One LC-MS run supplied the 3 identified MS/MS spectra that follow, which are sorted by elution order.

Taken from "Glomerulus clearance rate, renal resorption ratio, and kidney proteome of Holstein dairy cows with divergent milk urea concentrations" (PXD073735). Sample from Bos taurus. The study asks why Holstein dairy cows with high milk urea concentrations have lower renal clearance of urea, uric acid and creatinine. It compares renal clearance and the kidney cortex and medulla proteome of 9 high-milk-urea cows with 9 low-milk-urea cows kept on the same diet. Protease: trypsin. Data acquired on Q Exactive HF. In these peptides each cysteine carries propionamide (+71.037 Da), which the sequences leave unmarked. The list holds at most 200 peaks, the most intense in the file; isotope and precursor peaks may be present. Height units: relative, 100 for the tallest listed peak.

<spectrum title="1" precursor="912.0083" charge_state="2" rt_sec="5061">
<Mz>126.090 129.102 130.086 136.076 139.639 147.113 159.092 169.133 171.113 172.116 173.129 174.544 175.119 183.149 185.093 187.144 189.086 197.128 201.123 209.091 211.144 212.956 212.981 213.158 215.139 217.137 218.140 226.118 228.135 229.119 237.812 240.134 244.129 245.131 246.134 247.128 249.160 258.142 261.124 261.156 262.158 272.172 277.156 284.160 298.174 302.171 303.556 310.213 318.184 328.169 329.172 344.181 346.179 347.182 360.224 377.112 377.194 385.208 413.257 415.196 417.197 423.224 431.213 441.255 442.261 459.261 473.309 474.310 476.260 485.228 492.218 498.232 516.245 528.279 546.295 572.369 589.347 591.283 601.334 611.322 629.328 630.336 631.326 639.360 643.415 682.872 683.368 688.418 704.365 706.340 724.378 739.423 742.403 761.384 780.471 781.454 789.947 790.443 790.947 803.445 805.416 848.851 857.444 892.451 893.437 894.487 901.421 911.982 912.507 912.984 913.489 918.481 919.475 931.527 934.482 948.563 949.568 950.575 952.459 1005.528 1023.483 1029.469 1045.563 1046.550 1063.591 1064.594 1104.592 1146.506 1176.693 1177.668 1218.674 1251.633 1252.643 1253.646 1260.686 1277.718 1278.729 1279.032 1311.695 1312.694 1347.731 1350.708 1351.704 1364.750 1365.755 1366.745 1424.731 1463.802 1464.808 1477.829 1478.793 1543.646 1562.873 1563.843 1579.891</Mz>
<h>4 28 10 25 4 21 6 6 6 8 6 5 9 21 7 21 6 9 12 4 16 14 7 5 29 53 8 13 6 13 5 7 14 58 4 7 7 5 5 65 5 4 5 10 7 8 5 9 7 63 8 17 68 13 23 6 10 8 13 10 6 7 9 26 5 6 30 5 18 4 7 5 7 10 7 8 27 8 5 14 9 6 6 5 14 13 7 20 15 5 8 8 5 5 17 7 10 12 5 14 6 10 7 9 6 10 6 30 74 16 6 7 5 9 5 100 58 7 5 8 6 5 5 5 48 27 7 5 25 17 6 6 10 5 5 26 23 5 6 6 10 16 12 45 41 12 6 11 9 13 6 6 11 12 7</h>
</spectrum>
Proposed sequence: MLTLSTLDPAHAVLVNK
Certainty: 0.99
Mods: none | Error: -0.1 ppm | Backbone bonds with an ion: 13 of 16 | Measured neutral mass: 1822.002 Da
Peak assignments: 129.102 y1-H2O+; 130.086 y1-NH3+; 147.113 y1+; 171.113 int AV; 173.129 int LS-CO; 187.144 int LT-CO; 189.086 int ST; 197.128 int LT-H2O; 201.123 int LS; 213.158 int VL; 215.139 int LT; 217.137 a2+; 218.140 a2+ isotope; 229.119 int LD; 244.129 y2-NH3+; 245.131 b2+; 246.134 b2+ isotope; 261.156 y2+; 262.158 y2+ isotope; 284.160 int TLS-H2O; 302.171 int TLS; 318.184 a3+; 328.169 b3-H2O+; 329.172 b3-H2O+ isotope; 346.179 b3+; 347.182 b3+ isotope; 360.224 y3+; 377.194 int PAHA; 417.197 int STLD; 441.255 b4-H2O+; 442.261 b4-H2O+ isotope; 459.261 b4+; 473.309 y4+; 474.310 y4+ isotope; 476.260 int PAHAV; 528.279 b5-H2O+; 546.295 b5+; 572.369 y5+; 589.347 int PAHAVL; 629.328 b6-H2O+; 630.336 b6-H2O+ isotope; 639.360 y12++; 643.415 y6+; 682.872 y13++; 683.368 y13++ isotope; 739.423 y14++; 780.471 y7+; 789.947 y15++; 790.443 y15++ isotope; 790.947 y15++ 2nd isotope; 857.444 b8-H2O+; 931.527 y9-NH3+; 948.563 y9+; 949.568 y9+ isotope; 950.575 y9+ 2nd isotope; 1063.591 y10+; 1064.594 y10+ isotope; 1251.633 b12+; 1260.686 y12-NH3+; 1277.718 y12+; 1278.729 y12+ isotope; 1347.731 y13-NH3+; 1350.708 b13+; 1351.704 b13+ isotope; 1364.750 y13+; 1365.755 y13+ isotope; 1463.802 b14+; 1464.808 b14+ isotope; 1477.829 y14+; 1562.873 b15+

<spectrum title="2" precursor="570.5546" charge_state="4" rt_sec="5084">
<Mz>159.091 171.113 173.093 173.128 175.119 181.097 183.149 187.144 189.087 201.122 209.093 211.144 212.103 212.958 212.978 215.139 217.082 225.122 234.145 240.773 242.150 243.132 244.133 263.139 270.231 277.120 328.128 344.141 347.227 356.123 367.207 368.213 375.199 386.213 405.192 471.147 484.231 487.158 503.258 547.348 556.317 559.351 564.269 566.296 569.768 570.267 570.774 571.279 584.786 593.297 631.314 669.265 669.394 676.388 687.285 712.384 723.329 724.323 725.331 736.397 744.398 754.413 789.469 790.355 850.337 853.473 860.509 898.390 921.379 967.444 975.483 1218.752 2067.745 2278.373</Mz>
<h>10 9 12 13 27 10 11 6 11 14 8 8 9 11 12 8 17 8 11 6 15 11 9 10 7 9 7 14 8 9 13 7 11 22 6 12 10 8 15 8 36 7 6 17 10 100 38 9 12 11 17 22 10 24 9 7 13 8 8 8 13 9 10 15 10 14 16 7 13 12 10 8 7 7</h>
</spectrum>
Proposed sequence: EPPLFLGVLQPNTELQQAER
Certainty: 0.90
Mods: none | Error: -2.8 ppm | Backbone bonds with an ion: 8 of 19 | Taxon: Bos taurus | Measured neutral mass: 2278.189 Da
Peak assignments: 175.119 y1+; 209.093 b2-H2O+; 375.199 y3+; 503.258 y4+; 566.296 parent-NH3++++; 584.786 y10-NH3++; 593.297 y10++; 631.314 y5+; 736.397 b7-H2O+; 744.398 y6+; 754.413 b7+; 853.473 b8+
Further peaks fit a co-eluting peptide: HSM(ox)DLSYALETVLSK, charge 3, m/z 570.62; its peaks: 234.145 y2+; 347.227 y3+; 487.158 b4+; 547.348 y5+; 676.388 y6+; 789.469 y7+; 850.337 b7+; 860.509 y8+; 921.379 b8+

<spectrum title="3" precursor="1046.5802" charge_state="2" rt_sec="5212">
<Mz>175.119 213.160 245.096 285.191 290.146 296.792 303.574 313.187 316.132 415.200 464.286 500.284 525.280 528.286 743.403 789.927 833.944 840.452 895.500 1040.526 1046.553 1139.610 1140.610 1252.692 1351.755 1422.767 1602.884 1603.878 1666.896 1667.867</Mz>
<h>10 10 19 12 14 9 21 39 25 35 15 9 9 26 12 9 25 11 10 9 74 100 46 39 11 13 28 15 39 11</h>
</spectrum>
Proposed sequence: IAAGLPM(ox)AVIPFLTANVSYK
Certainty: 0.90
Mods: oxidation on M7 | Error: +1.0 ppm | Backbone bonds with an ion: 6 of 19 | Taxon: Bos taurus | Measured neutral mass: 2091.146 Da
Peak assignments: 213.160 int VI; 245.096 int PM(ox); 285.191 a4+; 313.187 b4+; 316.132 int PM(ox)A; 415.200 int GLPM(ox); 528.286 int PM(ox)AVI; 833.944 y15++; 840.452 b9+; 895.500 y8+; 1139.610 y10+; 1140.610 y10+ isotope; 1252.692 y11+; 1351.755 y12+; 1602.884 y15-CH4SO+; 1603.878 y15-CH4SO+ isotope; 1666.896 y15+